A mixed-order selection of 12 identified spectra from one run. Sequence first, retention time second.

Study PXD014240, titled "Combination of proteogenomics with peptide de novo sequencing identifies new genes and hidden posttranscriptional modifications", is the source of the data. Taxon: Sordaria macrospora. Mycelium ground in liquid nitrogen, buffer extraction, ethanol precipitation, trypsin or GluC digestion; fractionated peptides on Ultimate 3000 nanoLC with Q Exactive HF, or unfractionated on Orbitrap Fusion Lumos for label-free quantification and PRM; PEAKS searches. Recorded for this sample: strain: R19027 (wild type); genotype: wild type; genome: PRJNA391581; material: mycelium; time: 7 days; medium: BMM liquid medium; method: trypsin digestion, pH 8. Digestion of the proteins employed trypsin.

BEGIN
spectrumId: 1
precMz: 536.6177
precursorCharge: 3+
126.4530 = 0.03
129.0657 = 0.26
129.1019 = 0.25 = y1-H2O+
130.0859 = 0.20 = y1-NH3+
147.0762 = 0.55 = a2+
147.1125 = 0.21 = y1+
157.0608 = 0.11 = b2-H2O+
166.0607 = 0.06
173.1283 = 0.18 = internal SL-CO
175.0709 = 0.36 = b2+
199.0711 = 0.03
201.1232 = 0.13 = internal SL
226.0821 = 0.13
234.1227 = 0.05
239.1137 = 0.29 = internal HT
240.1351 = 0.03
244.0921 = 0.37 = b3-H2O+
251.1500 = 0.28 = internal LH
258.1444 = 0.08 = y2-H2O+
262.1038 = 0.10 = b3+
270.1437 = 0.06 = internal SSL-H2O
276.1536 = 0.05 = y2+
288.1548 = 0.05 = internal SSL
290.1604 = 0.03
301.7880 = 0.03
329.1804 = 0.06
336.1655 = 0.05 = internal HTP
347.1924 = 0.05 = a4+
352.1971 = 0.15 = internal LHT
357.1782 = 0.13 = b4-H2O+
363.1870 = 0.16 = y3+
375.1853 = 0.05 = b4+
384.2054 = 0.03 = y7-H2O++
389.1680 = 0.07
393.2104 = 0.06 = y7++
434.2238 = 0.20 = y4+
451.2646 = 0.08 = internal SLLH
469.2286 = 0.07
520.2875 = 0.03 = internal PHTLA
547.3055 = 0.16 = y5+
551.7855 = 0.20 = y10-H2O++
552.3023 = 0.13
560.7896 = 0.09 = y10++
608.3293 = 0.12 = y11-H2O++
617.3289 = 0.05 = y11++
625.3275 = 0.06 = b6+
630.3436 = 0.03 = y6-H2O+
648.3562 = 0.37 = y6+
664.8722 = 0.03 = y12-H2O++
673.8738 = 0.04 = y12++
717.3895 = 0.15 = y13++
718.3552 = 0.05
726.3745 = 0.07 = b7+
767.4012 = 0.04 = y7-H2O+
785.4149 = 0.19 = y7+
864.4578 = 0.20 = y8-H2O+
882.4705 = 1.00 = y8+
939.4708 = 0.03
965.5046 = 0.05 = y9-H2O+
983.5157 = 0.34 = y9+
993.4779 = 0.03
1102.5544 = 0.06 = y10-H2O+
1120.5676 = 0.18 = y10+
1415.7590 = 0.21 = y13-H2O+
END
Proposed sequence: SSSLLHTPHTLASEK
Assignment confidence: 0.99
RT (min): 18.2

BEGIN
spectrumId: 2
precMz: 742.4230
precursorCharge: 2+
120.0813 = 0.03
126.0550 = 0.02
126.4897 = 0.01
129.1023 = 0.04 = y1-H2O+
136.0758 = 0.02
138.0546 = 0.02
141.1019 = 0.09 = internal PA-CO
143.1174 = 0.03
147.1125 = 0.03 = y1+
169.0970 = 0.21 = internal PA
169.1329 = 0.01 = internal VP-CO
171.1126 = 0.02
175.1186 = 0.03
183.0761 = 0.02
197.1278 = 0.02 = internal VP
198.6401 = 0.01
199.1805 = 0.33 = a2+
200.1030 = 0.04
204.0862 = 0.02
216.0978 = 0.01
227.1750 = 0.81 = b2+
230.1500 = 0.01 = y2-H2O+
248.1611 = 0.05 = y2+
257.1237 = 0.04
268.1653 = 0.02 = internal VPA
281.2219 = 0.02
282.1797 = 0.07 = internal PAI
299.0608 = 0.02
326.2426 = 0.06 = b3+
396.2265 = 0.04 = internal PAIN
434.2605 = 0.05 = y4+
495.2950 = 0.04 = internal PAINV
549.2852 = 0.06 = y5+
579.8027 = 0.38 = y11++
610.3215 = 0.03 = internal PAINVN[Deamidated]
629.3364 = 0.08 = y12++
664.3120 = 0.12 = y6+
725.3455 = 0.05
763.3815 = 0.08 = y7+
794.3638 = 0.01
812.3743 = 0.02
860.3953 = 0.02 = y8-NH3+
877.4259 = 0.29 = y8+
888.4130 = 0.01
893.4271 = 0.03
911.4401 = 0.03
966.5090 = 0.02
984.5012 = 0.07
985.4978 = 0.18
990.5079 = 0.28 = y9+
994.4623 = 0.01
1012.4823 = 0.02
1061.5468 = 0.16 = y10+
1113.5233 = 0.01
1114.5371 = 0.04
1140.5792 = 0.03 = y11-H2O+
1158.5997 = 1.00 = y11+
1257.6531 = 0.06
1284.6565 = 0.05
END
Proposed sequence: LLVPAINVN[Deamidated]DSVTK
Assignment confidence: 0.99
RT (min): 65.0

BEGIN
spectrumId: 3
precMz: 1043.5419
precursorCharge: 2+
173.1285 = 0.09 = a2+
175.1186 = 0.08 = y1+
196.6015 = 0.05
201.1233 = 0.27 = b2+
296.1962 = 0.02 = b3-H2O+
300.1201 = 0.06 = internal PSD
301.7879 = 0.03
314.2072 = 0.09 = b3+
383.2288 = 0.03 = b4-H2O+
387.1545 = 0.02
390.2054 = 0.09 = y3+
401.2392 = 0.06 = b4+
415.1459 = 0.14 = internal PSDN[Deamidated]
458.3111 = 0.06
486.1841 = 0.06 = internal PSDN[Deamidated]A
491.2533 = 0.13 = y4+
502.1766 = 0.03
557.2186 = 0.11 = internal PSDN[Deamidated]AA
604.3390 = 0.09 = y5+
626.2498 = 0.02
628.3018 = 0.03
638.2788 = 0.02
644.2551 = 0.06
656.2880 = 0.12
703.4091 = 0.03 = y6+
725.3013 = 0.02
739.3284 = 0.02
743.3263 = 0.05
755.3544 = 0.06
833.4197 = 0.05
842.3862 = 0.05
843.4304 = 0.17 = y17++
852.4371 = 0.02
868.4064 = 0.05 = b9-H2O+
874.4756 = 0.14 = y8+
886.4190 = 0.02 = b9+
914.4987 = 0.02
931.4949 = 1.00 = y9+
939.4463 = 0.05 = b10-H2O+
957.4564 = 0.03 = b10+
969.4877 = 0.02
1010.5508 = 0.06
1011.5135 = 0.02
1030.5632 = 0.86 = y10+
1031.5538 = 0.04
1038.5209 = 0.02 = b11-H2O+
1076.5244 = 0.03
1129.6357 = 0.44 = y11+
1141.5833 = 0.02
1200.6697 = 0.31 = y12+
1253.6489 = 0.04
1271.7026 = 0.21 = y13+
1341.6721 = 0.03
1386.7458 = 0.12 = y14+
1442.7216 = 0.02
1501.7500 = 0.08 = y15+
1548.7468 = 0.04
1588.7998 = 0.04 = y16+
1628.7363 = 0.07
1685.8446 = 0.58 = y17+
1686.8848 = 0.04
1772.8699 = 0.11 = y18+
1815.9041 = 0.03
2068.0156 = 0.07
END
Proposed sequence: SLLSPSDN[Deamidated]AAVVGGNVLTSQR
Assignment confidence: 0.99
RT (min): 67.4

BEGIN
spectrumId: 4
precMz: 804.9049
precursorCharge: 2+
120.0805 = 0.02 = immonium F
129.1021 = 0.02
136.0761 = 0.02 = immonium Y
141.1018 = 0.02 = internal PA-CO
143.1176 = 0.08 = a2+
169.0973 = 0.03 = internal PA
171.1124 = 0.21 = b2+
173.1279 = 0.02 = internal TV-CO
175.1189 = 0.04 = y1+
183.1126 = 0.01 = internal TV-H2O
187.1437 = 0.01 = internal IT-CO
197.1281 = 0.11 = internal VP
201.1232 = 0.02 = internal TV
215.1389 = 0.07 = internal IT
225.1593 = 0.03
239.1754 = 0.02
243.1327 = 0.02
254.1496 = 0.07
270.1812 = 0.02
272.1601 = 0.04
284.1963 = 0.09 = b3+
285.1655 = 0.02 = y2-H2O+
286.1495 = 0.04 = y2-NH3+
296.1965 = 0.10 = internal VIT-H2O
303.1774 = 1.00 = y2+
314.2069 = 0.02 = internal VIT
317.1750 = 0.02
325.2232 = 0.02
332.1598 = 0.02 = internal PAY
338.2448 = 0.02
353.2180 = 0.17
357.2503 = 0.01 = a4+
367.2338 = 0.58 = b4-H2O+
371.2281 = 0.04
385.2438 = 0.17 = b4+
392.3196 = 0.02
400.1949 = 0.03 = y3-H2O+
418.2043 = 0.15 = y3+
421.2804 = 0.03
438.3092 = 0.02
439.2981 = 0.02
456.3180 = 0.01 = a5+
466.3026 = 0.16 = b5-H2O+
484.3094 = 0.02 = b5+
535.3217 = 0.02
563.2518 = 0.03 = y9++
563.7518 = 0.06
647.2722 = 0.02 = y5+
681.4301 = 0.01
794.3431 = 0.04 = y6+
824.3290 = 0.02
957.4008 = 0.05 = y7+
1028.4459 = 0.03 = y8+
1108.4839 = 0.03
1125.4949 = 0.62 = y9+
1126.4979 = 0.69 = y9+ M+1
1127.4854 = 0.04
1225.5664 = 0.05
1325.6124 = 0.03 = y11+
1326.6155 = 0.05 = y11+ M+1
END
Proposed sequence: AVITVPAYFNDN[Deamidated]QR
Assignment confidence: 0.99
RT (min): 62.5

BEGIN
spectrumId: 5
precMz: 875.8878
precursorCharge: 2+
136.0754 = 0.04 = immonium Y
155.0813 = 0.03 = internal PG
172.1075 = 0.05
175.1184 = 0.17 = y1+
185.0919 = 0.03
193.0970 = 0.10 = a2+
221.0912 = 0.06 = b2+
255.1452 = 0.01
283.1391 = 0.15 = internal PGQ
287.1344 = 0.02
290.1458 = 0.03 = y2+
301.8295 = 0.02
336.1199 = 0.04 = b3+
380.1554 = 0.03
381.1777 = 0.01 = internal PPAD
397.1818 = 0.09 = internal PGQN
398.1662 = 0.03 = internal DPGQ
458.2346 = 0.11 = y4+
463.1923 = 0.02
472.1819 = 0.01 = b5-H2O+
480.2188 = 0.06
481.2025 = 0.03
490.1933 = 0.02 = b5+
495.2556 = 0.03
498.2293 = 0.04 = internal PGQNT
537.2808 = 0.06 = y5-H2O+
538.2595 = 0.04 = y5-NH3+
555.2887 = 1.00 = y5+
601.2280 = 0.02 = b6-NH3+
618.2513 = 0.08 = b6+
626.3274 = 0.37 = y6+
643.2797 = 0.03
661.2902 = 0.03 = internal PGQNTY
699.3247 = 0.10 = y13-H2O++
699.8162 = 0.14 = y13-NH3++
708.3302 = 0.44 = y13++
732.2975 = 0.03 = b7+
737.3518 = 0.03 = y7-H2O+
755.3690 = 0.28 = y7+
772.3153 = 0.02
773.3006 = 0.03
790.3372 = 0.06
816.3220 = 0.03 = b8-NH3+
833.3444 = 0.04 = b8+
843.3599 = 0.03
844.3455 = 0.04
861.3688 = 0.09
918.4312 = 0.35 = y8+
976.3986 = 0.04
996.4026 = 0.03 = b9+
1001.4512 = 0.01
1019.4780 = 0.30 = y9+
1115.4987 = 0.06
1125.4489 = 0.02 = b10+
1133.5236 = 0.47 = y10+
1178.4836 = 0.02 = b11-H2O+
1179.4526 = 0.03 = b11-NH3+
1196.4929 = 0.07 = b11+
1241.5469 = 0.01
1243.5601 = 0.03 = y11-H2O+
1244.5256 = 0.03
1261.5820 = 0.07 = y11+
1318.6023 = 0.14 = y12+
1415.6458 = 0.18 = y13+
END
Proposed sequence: GYDPGQNTYQ[Deamidated]APPADR
Assignment confidence: 0.99
RT (min): 29.5

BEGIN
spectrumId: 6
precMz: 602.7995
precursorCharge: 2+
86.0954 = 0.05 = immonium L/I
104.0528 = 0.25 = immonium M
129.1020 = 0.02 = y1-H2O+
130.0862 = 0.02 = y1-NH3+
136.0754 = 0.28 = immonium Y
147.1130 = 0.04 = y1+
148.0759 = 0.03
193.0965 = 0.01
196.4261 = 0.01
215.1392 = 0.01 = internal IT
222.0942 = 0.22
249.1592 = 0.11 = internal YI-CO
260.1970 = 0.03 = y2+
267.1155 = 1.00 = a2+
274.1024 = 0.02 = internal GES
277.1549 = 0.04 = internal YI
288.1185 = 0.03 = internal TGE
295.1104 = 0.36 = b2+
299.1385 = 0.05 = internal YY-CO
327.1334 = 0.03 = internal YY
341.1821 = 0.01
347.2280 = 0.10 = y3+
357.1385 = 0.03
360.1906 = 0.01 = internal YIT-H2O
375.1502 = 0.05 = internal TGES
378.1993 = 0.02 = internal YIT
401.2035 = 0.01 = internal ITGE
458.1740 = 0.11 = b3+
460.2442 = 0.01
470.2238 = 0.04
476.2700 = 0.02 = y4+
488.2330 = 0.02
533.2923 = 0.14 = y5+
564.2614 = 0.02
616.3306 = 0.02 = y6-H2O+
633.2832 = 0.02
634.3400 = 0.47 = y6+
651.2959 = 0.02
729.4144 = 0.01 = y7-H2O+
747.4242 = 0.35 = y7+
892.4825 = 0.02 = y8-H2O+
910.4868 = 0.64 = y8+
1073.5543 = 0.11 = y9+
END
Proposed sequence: MYYITGESIK
Assignment confidence: 0.99
RT (min): 42.1

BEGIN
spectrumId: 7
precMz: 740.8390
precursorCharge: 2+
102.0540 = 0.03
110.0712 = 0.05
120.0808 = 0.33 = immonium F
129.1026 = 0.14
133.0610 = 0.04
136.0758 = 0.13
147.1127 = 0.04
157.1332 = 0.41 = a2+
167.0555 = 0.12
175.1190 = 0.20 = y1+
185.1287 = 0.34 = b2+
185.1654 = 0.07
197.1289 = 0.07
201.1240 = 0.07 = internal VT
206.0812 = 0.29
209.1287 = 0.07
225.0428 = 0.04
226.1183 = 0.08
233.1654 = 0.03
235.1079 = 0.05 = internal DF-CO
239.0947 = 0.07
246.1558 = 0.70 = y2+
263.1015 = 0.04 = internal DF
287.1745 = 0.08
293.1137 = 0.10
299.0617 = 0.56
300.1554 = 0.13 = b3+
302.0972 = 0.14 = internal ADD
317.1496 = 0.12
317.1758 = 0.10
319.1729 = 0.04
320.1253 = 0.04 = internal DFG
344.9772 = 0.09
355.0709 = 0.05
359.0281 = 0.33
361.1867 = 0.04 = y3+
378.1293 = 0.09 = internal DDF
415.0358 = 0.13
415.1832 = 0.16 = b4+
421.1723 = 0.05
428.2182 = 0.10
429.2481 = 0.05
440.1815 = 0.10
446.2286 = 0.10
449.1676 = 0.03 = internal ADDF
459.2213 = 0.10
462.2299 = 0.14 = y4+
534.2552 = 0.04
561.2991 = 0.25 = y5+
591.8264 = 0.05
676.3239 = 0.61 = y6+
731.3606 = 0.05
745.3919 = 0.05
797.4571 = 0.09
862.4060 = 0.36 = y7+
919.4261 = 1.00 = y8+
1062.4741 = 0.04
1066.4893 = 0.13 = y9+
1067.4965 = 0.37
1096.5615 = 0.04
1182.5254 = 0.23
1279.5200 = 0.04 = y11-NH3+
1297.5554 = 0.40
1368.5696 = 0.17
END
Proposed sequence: LADDFGWDVTDAR
Assignment confidence: 0.99
RT (min): 64.3

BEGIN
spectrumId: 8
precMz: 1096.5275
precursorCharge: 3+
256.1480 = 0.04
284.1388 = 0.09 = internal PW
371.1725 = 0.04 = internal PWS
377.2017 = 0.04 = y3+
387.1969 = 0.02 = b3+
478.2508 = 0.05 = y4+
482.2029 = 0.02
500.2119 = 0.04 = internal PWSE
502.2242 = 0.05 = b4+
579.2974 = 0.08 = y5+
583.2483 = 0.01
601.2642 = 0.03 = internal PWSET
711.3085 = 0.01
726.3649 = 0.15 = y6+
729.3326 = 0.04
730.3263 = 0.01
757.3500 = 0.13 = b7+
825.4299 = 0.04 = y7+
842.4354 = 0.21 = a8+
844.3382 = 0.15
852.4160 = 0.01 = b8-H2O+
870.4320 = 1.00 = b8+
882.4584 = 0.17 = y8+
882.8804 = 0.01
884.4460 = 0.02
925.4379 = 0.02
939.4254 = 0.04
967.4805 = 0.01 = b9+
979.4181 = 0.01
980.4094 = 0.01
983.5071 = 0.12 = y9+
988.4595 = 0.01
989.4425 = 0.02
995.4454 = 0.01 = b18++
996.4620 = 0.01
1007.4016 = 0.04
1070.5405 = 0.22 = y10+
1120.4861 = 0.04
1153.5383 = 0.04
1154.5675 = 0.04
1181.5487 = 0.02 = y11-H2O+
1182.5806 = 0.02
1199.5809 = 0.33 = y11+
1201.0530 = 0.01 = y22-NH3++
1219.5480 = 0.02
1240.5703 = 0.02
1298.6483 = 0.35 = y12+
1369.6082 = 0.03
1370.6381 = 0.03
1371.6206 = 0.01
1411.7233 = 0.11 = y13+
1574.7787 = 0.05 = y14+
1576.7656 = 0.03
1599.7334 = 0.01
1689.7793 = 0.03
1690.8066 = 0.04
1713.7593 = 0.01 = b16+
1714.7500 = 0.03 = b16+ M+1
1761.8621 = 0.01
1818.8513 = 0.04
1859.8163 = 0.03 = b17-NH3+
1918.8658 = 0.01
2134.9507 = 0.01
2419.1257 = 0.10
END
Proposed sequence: TERDPSAIPWSETGADYIVESTGVFTTTEK
Assignment confidence: 0.99
RT (min): 81.5

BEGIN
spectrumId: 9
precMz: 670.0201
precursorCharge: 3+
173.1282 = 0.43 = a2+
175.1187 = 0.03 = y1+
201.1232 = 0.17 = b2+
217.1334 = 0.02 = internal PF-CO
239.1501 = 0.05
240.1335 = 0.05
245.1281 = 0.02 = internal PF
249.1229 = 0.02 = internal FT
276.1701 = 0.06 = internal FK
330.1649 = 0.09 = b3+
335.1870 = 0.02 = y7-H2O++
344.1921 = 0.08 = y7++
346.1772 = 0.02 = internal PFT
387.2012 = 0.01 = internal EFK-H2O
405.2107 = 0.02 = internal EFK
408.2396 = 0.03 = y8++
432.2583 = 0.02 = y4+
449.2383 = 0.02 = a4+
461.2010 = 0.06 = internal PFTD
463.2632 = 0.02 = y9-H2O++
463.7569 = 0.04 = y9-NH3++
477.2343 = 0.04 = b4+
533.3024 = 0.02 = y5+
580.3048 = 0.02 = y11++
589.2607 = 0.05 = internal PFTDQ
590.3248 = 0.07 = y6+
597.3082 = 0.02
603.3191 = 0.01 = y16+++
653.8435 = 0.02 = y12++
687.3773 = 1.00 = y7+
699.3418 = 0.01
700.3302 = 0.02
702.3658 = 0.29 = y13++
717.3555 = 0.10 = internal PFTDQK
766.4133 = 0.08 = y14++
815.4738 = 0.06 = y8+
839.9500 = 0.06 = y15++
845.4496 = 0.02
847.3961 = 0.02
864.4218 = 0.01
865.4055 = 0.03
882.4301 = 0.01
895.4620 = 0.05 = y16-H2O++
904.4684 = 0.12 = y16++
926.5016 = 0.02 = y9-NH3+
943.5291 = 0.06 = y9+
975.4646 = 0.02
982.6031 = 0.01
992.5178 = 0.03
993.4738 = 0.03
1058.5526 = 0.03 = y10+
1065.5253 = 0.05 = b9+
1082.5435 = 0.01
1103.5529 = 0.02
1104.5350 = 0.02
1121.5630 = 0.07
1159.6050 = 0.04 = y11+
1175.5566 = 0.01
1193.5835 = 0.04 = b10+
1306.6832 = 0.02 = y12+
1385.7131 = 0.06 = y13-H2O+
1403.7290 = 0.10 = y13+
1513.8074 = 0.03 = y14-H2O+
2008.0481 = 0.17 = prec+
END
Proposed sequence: TVEFKPFTDQKPGTSGLR
Assignment confidence: 0.99
RT (min): 37.3

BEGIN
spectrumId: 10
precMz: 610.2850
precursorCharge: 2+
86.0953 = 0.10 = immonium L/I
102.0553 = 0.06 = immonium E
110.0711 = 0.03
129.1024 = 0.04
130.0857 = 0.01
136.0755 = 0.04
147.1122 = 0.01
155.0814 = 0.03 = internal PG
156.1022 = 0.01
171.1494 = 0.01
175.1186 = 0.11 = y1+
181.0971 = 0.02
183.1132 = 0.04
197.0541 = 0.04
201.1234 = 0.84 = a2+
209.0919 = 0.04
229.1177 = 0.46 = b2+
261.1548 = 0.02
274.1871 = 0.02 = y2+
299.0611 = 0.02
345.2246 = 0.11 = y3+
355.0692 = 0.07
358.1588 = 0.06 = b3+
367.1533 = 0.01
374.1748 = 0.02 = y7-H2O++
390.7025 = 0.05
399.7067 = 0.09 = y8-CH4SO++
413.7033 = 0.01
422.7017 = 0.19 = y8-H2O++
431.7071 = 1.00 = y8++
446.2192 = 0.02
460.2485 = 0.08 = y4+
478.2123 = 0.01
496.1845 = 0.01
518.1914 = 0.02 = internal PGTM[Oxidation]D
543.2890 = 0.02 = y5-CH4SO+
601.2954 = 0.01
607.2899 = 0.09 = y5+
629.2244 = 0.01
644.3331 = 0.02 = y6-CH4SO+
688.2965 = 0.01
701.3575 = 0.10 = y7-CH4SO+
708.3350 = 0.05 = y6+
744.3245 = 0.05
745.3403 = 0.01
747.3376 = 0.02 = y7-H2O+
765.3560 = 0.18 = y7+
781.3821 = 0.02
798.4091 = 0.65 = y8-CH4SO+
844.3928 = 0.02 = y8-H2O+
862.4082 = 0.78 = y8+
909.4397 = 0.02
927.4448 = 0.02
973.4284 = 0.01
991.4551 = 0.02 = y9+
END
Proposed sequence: DLEPGTM[Oxidation]DAVR
Assignment confidence: 0.99
RT (min): 26.1

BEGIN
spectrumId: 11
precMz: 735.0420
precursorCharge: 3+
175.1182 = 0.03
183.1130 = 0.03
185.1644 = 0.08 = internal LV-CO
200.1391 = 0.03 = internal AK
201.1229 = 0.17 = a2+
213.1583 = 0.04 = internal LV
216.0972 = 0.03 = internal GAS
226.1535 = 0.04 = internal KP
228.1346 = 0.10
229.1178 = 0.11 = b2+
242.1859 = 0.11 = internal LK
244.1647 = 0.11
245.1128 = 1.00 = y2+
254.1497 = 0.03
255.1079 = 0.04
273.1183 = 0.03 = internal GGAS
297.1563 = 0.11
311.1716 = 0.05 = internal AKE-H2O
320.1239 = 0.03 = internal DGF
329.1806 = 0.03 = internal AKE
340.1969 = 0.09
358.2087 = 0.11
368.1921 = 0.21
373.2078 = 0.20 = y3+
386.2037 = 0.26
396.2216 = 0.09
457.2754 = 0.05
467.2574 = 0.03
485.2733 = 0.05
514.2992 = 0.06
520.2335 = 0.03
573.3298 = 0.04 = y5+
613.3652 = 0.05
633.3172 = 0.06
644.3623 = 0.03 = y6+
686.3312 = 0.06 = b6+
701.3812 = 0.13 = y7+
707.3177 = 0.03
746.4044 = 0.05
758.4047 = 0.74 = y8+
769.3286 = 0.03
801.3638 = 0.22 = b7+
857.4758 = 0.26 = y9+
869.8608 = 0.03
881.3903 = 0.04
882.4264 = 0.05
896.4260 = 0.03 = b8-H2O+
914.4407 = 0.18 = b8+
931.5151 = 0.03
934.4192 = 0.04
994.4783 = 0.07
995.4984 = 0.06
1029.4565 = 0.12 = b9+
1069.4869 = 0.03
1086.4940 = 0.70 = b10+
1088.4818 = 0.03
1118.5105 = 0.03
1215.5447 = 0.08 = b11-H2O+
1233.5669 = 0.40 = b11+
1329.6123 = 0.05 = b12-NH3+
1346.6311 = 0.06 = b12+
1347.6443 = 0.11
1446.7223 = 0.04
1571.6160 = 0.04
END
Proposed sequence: DLAKEEDIDGFLVGGASLKPE
Assignment confidence: 0.99
RT (min): 74.2

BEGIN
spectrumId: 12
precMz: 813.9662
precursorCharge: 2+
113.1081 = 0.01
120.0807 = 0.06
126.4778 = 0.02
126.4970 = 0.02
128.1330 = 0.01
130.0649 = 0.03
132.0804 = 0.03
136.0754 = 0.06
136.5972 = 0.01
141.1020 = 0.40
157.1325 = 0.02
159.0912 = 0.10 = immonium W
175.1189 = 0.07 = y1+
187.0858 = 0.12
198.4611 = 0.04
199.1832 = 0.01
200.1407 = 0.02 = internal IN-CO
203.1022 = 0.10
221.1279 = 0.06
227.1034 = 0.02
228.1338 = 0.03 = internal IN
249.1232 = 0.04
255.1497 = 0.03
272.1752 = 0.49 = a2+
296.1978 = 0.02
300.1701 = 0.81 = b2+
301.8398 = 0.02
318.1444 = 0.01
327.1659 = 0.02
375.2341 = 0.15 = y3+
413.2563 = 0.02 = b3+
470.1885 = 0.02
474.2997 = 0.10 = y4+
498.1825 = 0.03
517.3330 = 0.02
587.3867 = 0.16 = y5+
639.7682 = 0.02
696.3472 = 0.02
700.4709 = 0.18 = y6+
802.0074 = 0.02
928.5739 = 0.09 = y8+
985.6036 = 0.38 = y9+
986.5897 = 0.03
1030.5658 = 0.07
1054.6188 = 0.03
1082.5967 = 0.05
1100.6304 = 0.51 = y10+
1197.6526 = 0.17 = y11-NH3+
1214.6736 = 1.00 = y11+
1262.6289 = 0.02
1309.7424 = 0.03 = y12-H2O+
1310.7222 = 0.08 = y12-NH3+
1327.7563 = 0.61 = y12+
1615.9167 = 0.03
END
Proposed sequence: IWINN[Deamidated]GDIILVSLR
Assignment confidence: 0.99
RT (min): 96.0